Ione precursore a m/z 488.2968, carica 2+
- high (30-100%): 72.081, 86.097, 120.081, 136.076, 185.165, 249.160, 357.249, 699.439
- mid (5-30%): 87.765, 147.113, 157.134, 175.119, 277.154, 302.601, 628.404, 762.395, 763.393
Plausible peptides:
#1 LYATGLPLK (0.99)
Theoretical neutral mass: 974.5801 Da
Residues whose order the peaks leave open: L1-Y2, T4-L6, P7-L8
Marked peaks: 86.10 imm. L/I | 136.08 imm. Y | 147.11 y1 | 249.16 a2 | 277.15 b2 | 357.25 y3 | 628.40 y6 | 699.44 y7

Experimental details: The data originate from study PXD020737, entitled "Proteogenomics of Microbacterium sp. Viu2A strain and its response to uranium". The material is from Microbacterium sp. The enzyme used for digestion was trypsin. Spectrometer: Q Exactive HF.